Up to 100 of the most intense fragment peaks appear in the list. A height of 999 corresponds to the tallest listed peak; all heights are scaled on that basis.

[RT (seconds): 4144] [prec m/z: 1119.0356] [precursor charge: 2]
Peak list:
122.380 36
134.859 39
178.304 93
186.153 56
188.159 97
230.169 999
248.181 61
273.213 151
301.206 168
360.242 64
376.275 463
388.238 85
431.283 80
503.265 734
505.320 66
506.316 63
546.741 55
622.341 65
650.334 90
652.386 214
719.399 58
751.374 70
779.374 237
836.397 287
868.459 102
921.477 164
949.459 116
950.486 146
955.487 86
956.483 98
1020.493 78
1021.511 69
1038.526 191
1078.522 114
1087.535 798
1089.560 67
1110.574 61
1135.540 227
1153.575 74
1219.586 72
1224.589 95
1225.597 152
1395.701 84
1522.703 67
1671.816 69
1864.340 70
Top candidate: (tmt)-ASDFEGIADM(ox)SSEFEK(tmt)
Conf.: 99%
Mods: a TMT 6/10/11-plex tag on the N-terminus, oxidation on M10 and a TMT 6/10/11-plex tag on K16
Mass error: -2.0 ppm
Backbone bonds with an ion: 12 of 15
From protein: 5'-3' exoribonuclease 2 (Xrn2, Q9DBR1)
Residues: 572-587
Protein's organism: Mus musculus
Observed mass: 2236.057 Da
Stretches of unproven order: I7-D9, S12-E13
What each peak is: 376.275 [y1], 505.320 [y2], 652.386 [y3], 868.459 [y5], 955.487 [y6], 301.206 [b1], 388.238 [b2], 503.265 [b3], 650.334 [b4], 779.374 [b5], 836.397 [b6], 1135.540 [b9], 1038.526 [y7-64], 1224.589 [y9-64], 273.213 [a1], 360.242 [a2], 622.341 [a4], 230.169 [whole tag], 956.483 [y6 M+1]

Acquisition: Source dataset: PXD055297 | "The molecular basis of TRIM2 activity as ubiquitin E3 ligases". The study's record names Homo sapiens and Mus musculus. The protease used was trypsin. Which fragmentation method? HCD.